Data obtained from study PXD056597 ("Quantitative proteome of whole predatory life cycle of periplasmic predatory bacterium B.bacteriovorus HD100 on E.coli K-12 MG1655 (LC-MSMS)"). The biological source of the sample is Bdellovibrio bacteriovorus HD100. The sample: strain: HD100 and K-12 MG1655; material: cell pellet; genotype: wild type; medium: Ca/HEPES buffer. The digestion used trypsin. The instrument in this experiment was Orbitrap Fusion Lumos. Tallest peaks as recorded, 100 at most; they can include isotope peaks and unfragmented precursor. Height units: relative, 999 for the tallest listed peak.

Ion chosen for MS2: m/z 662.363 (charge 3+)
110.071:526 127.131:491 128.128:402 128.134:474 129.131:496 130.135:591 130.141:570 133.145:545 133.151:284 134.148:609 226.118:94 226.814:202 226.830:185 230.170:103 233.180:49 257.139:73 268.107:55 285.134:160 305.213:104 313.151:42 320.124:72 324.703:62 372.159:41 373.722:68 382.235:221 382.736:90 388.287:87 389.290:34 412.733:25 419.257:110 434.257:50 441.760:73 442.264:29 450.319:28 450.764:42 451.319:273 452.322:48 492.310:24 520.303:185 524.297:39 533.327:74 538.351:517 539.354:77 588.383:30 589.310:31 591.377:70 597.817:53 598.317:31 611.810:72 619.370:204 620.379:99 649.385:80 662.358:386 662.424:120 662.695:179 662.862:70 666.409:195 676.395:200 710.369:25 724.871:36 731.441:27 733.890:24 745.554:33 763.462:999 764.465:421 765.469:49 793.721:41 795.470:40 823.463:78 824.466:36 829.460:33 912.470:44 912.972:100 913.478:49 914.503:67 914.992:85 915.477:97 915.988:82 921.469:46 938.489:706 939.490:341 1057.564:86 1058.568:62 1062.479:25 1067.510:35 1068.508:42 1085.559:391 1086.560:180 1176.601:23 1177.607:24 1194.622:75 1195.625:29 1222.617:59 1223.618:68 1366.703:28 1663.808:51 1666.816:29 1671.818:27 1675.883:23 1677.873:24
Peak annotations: 451.319 -> y1 +K[+304.2071] | 538.351 -> y2 +S | 666.409 -> y3 +Q | 763.462 -> y4 +P | 382.235 -> y4++ | 450.764 -> y5++ +H | 524.297 -> y6++ +F | 1366.703 -> y9 +GFD | 419.257 -> b1 +[+304.2071]-N | 520.303 -> b2 +T | 619.370 -> b3 +V | 676.395 -> b4 +G | 823.463 -> b5 +F | 938.489 -> b6 +D | 1085.559 -> b7 +F | 1222.617 -> b8 +H | 611.810 -> b8++ | 649.385 -> y3-NH3 | 324.703 -> y3-H2O++ | 373.722 -> y4-NH3++ | 441.760 -> y5-H2O++ | 724.871 -> y10-NH3++ | 921.469 -> b6-NH3 | 492.310 -> a2 | 591.377 -> a3 | 795.470 -> a5 | 1057.564 -> a7 | 1194.622 -> a8 | 662.358 -> parent+++ | 226.118 -> internal PQ | 257.139 -> internal FH-CO | 285.134 -> internal FH | 313.151 -> internal PQS | 320.124 -> internal GFD | 110.071 -> H immonium | 305.213 -> intact tag | 127.131 -> reporter | 128.128 -> reporter | 128.134 -> reporter | 129.131 -> reporter | 130.135 -> reporter | 130.141 -> reporter | 133.145 -> reporter | 133.151 -> reporter | 134.148 -> reporter | 382.736 -> y4++ isotope | 442.264 -> y5-H2O++ isotope | 452.322 -> y1 isotope | 539.354 -> y2 isotope | 620.379 -> b3 isotope | 662.695 -> parent+++ isotope | 764.465 -> y4 isotope | 765.469 -> y4 2nd isotope | 824.466 -> b5 isotope | 939.490 -> b6 isotope | 1058.568 -> a7 isotope | 1086.560 -> b7 isotope | 1195.625 -> a8 isotope | 1223.618 -> b8 isotope
Proposed sequence: [+304.2071]-NTVGFDFHPQSK[+304.2071]
Conf.: high
PTMs: a TMTpro tag on the N-terminus and a TMTpro tag on K12
Monoisotopic mass: 1984.0664 Da
Explained intensity: 85%
Protein: L-sorbosone dehydrogenase (sndH, Q6MP75)